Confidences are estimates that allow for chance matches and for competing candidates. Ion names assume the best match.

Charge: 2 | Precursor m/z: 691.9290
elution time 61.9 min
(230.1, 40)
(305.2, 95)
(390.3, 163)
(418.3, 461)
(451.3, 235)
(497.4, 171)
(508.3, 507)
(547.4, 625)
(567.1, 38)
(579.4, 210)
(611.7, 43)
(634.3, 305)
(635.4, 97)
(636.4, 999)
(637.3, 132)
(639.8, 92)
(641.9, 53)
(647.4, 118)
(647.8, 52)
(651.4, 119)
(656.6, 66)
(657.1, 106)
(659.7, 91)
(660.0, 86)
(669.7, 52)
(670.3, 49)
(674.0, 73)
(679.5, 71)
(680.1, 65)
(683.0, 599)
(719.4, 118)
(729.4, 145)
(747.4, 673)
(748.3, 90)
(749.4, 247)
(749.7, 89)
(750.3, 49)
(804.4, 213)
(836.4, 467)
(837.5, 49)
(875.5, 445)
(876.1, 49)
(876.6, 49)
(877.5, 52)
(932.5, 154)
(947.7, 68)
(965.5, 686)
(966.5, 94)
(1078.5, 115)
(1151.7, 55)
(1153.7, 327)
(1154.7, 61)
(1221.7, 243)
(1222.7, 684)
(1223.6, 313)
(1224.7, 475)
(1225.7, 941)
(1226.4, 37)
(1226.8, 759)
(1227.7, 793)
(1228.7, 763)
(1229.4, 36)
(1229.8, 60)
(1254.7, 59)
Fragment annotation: y1 +K(+304.21) (451.3), y2 +G (508.3), y3 +A (579.4), y4 +G (636.4), y5 +I (749.4), y6 +S (836.4), y7 +E (965.5), b1 +(+304.21)-I (418.3), b2 +E (547.4), b3 +S (634.3), b4 +I (747.4), b5 +G (804.4), b6 +A (875.5), b7 +G (932.5), b4-H2O (729.4), a1 (390.3), a4 (719.4), parent-H2O++ (683.0), b3 isotope (635.4), y4 isotope (637.3), b4 isotope (748.3), y6 isotope (837.5), y7 isotope (966.5)
Potential peptides:
* (+304.21)-IESIGAGK(+304.21) (secure, 99%)
Calculated mass: 1381.8426 Da
Share of listed intensity explained: 51%
Backbone bonds with an ion: 7 of 7
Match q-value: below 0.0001
Neutral mass: 1381.843 Da
Residues whose order the peaks leave open: none

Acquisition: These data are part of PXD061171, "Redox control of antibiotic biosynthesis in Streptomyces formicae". Sample from Streptomyces formicae. Experimental condition: material: whole-cell biomass; medium: SFM agar; time: 5 days growth. Enzymatic digestion was performed using trypsin. Instrument: Orbitrap Eclipse (fragmentation by CID). MS2 resolution: low (0.5 m/z tolerance).